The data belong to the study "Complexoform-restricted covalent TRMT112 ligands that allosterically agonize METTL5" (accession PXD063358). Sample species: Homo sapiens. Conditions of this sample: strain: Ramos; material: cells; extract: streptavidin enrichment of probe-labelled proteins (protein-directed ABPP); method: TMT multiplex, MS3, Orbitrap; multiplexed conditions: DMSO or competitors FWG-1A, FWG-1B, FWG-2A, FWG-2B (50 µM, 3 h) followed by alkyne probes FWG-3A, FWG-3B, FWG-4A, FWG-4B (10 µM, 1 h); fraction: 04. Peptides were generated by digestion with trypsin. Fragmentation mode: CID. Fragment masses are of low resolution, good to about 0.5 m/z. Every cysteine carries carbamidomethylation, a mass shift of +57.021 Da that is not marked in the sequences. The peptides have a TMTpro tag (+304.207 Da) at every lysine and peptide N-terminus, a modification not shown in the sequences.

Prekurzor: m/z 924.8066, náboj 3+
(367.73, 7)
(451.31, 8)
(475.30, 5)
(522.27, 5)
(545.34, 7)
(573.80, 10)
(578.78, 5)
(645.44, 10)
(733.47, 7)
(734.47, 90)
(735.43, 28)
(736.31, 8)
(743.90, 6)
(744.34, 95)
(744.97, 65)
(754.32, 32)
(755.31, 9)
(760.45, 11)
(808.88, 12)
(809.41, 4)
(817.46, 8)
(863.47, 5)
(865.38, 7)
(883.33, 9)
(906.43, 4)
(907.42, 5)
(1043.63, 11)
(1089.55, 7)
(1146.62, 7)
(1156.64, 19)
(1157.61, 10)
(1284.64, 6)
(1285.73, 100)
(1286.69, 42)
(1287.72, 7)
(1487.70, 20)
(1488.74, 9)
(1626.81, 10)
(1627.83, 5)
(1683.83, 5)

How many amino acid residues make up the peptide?
21 amino acid residues.

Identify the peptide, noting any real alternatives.
1) GIGLDGPELEPDEGPEEPGEK - 0.99

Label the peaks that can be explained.
451.31: y1+ +K
734.47: y4+ +PGE
367.73: y4++
863.47: y5+ +E
1089.55: y7+ +PE
545.34: y7++
1146.62: y8+ +G
573.80: y8++
1487.70: y11+ +PDE
744.34: y11++
808.88: y12++ +E
865.38: y13++ +L
475.30: b2+ +GI
645.44: b4+ +GL
760.45: b5+ +D
817.46: b6+ +G
1043.63: b8+ +PE
522.27: b8++
1156.64: b9+ +L
578.78: b9++
1285.73: b10+ +E
1626.81: b13+ +PDE
1683.83: b14+ +G
735.43: y4+ 13C
1157.61: b9+ 13C
1286.69: b10+ 13C
1488.74: y11+ 13C
1627.83: b13+ 13C

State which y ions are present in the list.
y1, y4, y5, y7, y8, y11, y12 and y13.

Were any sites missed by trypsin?
Zero.

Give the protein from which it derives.
Myocyte-specific enhancer factor 2B (MEF2B, Q02080), residues 92 to 112.